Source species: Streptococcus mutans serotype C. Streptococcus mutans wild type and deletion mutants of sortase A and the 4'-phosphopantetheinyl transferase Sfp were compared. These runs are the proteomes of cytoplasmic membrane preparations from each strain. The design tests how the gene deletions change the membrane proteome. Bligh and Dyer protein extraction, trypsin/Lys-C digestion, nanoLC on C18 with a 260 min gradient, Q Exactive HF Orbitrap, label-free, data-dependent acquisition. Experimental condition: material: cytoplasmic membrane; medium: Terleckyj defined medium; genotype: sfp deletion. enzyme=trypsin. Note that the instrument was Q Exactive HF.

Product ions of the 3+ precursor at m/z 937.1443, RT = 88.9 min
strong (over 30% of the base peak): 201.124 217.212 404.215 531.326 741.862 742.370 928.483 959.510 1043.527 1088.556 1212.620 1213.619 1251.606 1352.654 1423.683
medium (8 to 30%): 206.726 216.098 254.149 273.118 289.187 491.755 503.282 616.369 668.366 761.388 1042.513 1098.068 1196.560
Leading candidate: LSANTESTNILNKATYESQQLVDAAK (prob. 90%)
PTMs: none
Formula: C119H197N33O45
Precursor error: -1.1 ppm
Share of listed intensity explained: 49%
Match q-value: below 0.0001
Protein: DivIVA domain-containing protein (IGS65_005155, A0AAX1K0I7)
Organism: Streptococcus mutans
Observed mass: 2808.411 Da
Order taken from the database: L1-S2, A3-N4, T5-K13, S18-Q20, A24-K26
Interpreted peaks: [(201.124, "b(2)"), (216.098, "int NT"), (254.149, "b(3)-H2O"), (273.118, "int SAN"), (289.187, "y(3)"), (404.215, "y(4)"), (503.282, "y(5)"), (616.369, "y(6)"), (959.510, "y(9)"), (1088.556, "y(10)"), (1212.620, "y(22)++"), (1251.606, "y(11)"), (1352.654, "y(12)"), (1423.683, "y(13)")]